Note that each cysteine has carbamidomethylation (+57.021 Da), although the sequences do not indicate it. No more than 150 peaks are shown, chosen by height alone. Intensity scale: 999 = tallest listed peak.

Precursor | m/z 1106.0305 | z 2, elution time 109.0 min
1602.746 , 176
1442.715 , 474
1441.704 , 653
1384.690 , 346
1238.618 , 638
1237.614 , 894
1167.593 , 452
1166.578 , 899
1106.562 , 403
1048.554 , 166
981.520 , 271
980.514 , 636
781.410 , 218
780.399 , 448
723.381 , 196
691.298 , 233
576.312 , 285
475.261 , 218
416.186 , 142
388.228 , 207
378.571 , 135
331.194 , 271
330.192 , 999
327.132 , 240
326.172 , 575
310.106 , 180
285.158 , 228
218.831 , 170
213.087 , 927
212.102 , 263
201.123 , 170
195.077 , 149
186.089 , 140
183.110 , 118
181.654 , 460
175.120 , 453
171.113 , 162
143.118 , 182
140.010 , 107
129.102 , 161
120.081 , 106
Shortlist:
1. VANPDLCGFAGESLGFTSGGVR | very strong
Modified residues: only the fixed ones | Molecular formula: C95H147N27O32S | Precursor error: +1.7 ppm | Intensity explained: 67% | Bond coverage: 13 of 21
Assigned peaks: 120.08 = Imm-F, 143.12 = a2, 171.11 = b2, 175.12 = y1, 201.12 = int. SL, 212.10 = int. NP, 213.09 = int. PD, 285.16 = b3, 326.17 = int. PDL, 327.13 = int. NPD, 388.23 = y4, 475.26 = y5, 576.31 = y6, 723.38 = y7, 780.40 = y8, 980.51 = y10, 981.52 = y10+i, 1166.58 = y12, 1237.61 = y13, 1238.62 = y13+i, 1384.69 = y14, 1441.70 = y15, 1442.72 = y15+i

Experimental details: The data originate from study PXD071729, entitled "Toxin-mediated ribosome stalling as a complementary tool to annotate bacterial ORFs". Species of origin: Mycobacterium tuberculosis H37Rv. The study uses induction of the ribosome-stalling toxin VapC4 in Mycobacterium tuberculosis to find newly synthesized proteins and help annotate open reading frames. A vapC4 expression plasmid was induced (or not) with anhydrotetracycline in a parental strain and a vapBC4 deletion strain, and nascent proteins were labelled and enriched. The peptides come from proteins digested with trypsin. Instrument: Orbitrap Eclipse.